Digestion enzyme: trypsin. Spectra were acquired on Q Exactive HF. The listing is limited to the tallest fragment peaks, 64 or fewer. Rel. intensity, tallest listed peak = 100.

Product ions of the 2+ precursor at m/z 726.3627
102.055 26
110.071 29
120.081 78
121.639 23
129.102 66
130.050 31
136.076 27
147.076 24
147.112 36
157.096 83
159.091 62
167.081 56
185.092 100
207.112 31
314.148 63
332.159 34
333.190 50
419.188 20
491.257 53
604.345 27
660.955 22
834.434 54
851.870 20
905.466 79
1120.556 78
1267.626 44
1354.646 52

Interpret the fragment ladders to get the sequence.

Converting the precursor at m/z 726.3627 (2+) to neutral mass gives 1450.711 Da.

y ions read from the C-terminal end; the starting point is water plus a proton (19.018):
y1 147.112: +128.094 = K
y2 333.190: +186.078 = W
y4 491.257: +158.067 = a gap that fits A + S, or G + T (order open)
y5 604.345: +113.088 = L/I
y7 834.434: +230.089 = a gap that fits E + T, or M + V (order open)
y8 905.466: +71.032 = A
y10 1120.556: +215.090 = a gap that fits N + T, or Q + S (order open)
y11 1267.626: +147.070 = F
y12 1354.646: +87.020 = S
Spacing between the final y ion and MH+: 97.07 = P

Take a proton (1.007) as the start and read the b series from the N-terminus:
b2 185.092: +184.085 = a gap that fits P + S (order open)
b3 332.159: +147.067 = F
b4 419.188: +87.029 = S

From b 419.188, y 905.466 and the neutral mass: 128.07 = Q

These steps get as far as PSFSQA<gap 230.089>L<gap 158.067>WK, leaving the gaps open. L stands for leucine or isoleucine, which have the same mass.

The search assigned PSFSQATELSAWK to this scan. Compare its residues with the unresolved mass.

TE weighs 230.090, for the gap of 230.089.
SA weighs 158.069, for the gap of 158.067.
Calculated mass 1450.709 Da; observed 1450.711 Da.

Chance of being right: 0.99
Fragment ions: 185.09 b2; 157.10 a2; 905.47 y8; 120.08 Imm-F; 1120.56 y10; 129.10 y1-H2O; 314.15 b3-H2O; 159.09 Imm-W; 167.08 b2-H2O; 834.43 y7; 491.26 y4; 1354.65 y12; 333.19 y2; 1267.63 y11; 147.11 y1; 332.16 b3; 604.35 y5; 102.06 Imm-E; 419.19 b4